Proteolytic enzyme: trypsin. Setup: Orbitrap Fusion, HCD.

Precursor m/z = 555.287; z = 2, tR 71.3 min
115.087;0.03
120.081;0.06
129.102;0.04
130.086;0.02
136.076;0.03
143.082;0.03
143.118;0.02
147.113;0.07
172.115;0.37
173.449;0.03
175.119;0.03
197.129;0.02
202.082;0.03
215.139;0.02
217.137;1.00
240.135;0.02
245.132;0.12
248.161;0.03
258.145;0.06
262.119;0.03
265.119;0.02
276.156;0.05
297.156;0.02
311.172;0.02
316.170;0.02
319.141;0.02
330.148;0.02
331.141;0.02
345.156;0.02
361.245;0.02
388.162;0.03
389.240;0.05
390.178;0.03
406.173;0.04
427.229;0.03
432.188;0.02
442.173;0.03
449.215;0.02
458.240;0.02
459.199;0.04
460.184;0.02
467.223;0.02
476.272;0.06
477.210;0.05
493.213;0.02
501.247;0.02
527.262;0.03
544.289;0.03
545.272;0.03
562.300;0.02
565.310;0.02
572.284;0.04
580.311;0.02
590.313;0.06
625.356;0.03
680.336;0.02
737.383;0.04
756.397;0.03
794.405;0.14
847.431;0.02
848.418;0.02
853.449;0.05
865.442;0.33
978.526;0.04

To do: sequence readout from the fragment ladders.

The precursor at m/z 555.287, charge 2+, has a neutral mass of 1108.559 Da.

Start at 19.018 (water plus a proton) and follow the y series from the C-terminus:
y1 147.113: +128.095 = K
y2 276.156: +129.043 = E
y3 389.240: +113.084 = L/I
y4 476.272: +87.032 = S
y5 590.313: +114.041 = N
y6 737.383: +147.070 = F
y7 794.405: +57.022 = G
y8 865.442: +71.037 = A
y9 978.526: +113.084 = L/I
Mass difference, last y ion to MH+: 131.04 = M

b series, N-terminal residue first, counted from a proton (1.007):
b2 245.132: +244.125 = a gap that could be F + P, or L/I + M
b3 316.170: +71.038 = A

Result: MIAGFNSIEK, 1108.559 Da (calculated). Caveat: nothing in these steps tells L from I.

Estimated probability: 0.99
Assigned peaks: 120.08 is F immonium, 129.10 is y1-H2O+, 130.09 is y1-NH3+, 147.11 is y1+, 202.08 is internal NS, 217.14 is a2+, 245.13 is b2+, 258.15 is y2-H2O+, 262.12 is internal FN, 276.16 is y2+, 316.17 is b3+, 319.14 is internal GFN, 389.24 is y3+, 390.18 is internal AGFN, 406.17 is internal GFNS, 476.27 is y4+, 590.31 is y5+, 737.38 is y6+, 794.41 is y7+, 847.43 is y8-H2O+, 848.42 is y8-NH3+, 865.44 is y8+, 978.53 is y9+